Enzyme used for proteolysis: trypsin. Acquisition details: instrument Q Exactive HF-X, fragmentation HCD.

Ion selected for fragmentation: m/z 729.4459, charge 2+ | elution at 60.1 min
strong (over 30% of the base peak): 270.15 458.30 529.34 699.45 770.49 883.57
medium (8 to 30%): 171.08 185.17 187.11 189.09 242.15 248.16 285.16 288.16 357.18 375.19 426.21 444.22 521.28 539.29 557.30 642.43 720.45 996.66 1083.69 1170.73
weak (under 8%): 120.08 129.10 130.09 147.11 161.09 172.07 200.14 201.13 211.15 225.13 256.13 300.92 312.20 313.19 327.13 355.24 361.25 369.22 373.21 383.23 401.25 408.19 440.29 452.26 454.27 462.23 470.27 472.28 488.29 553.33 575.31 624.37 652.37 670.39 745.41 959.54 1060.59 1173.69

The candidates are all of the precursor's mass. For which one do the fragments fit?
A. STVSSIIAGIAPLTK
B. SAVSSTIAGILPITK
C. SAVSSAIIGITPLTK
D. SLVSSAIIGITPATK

The peptide is STVSSIIAGIAPLTK (A). Per candidate, the matched b and y ions number 17 for A, 4 for B, 4 for C and 3 for D.

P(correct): 99%
Fragment matches: 458.30 [y4]; 699.45 [y7]; 883.57 [y9]; 770.49 [y8]; 270.15 [b3-H2O]; 529.34 [y5]; 1170.73 [y12]; 557.30 [b6-H2O]; 248.16 [y2]; 189.09 [b2]; 242.15 [int. IAG]; 996.66 [y10]; 288.16 [b3]; 444.22 [b5-H2O]; 1083.69 [y11]; 171.08 [b2-H2O]; 357.18 [b4-H2O]; 187.11 [int. VS]; 375.19 [b4]; 642.43 [y6]; 312.20 [int. PLT]; 147.11 [y1]; 383.23 [int. APLT]; 355.24 [int. IIAG]; 575.31 [b6]; 462.23 [b5]; 161.09 [a2]; 440.29 [y4-H2O]; 401.25 [int. SSII]; 129.10 [y1-H2O]; 313.19 [int. AGIA]; 670.39 [b7-H2O]; 201.13 [int. TV]; 211.15 [int. PL]; 361.25 [y3]; 130.09 [y1-NH3]
Probably mixed in: NGLLTTLAWGINGK [z=2] - 172.07 [b2]; 285.16 [b3]; 488.29 [y5]; 745.41 [y7]; 959.54 [y9]; 1060.59 [y10]